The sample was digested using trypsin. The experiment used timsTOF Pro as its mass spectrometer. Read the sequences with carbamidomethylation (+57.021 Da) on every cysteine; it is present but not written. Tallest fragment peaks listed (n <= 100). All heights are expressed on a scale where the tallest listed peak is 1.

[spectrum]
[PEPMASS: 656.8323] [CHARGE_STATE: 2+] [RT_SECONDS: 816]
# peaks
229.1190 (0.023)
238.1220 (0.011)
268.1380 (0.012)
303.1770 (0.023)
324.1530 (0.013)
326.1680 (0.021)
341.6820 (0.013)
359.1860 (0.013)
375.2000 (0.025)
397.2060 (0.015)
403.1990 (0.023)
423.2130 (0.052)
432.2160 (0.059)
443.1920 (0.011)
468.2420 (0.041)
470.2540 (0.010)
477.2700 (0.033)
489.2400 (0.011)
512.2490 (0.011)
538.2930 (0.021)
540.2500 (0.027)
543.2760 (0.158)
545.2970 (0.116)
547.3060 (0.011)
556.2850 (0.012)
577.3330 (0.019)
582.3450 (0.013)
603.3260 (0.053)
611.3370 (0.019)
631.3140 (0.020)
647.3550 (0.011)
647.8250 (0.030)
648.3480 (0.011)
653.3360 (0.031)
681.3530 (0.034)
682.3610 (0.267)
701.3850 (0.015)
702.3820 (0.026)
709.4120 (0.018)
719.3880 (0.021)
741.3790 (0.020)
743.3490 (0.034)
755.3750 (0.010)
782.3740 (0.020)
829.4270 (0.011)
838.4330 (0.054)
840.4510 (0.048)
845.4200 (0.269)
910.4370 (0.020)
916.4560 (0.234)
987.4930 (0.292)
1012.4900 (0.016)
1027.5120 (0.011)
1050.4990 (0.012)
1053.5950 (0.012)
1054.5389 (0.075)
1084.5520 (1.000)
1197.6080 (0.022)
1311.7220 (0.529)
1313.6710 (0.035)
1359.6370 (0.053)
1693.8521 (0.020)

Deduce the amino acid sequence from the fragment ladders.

The precursor m/z of 656.8323 at charge 2+ translates to a neutral mass of 1311.650 Da.

The y ladder begins at 19.018 (water plus a proton) and is read from the C-terminus:
y2 303.1770: +284.1592 = perhaps Q + R (order unknown)
y3 432.2160: +129.0390 = E
y4 545.2970: +113.0810 = L/I
y5 682.3610: +137.0640 = H
y6 845.4200: +163.0590 = Y
y7 916.4560: +71.0360 = A
y8 987.4930: +71.0370 = A
y9 1084.5520: +97.0590 = P
From the end of the y ladder to the whole peptide (MH+): 228.11 = perhaps D + L/I, or E + V, or M + P, or N + N (order unknown)

The b ions, taken from the N-terminus, build up from a proton (1.007):
b2 229.1190: +228.1117 = perhaps D + L/I, or E + V, or M + P (order unknown)
b3 326.1680: +97.0490 = P
b4 397.2060: +71.0380 = A
b5 468.2420: +71.0360 = A

Partial sequence: [gap 228.1117]PAAYHLE[gap 284.1592]. Leu and Ile weigh the same, so both are written L.

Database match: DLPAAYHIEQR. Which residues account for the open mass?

- DL: calculated 228.111, observed 228.1117
- QR: calculated 284.160, observed 284.1592
Calculated mass 1311.657 Da; observed 1311.650 Da.

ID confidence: 99%
Assignments: b2 at 229.1190, y2 at 303.1770, b3 at 326.1680, y5++ at 341.6820, b4 at 397.2060, y6++ at 423.2130, y3 at 432.2160, b5 at 468.2420, internal PAAYH at 540.2500, y4 at 545.2970, precursor-H2O++ at 647.8250, internal PAAYHI at 653.3360, y5 at 682.3610, y6 at 845.4200, y7 at 916.4560, y8 at 987.4930, y9 at 1084.5520